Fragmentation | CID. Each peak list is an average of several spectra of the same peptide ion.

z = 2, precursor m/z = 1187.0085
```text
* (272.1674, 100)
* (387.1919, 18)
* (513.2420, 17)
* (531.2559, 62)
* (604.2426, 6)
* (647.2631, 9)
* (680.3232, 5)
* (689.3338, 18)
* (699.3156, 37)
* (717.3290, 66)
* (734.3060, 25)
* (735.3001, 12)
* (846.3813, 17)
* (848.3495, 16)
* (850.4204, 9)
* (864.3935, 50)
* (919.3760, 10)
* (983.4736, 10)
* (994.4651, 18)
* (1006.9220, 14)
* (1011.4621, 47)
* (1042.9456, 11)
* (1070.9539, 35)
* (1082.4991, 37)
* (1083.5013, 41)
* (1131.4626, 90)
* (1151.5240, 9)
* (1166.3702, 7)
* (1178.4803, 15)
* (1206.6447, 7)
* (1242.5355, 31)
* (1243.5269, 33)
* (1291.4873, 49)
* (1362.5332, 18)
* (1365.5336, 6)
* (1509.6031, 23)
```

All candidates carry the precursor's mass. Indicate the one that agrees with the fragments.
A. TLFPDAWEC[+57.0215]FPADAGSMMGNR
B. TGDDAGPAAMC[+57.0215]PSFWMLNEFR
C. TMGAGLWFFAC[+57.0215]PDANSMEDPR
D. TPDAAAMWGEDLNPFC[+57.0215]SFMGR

It is C, TMGAGLWFFAC[+57.0215]PDANSMEDPR. Matches among the b and y ions: 0 for A, 0 for B, 18 for C and 0 for D.

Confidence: 0.99
Ion assignments:
* 272.1674 = y2
* 387.1919 = y3
* 647.2631 = y5
* 734.3060 = y6
* 848.3495 = y7
* 919.3760 = y8
* 1131.4626 = y10
* 1291.4873 = y11
* 1362.5332 = y12
* 1509.6031 = y13
* 1006.9220 = y17 2+
* 1070.9539 = y19 2+
* 531.2559 = b6
* 717.3290 = b7
* 864.3935 = b8
* 1011.4621 = b9
* 1082.4991 = b10
* 1242.5355 = b11
* 513.2420 = b6-H2O
* 699.3156 = b7-H2O
* 846.3813 = b8-H2O
* 689.3338 = a7
* 983.4736 = a9
* 1178.4803 = precursor-NH3 2+
* 735.3001 = y6 isotope
* 1083.5013 = b10 isotope
* 1243.5269 = b11 isotope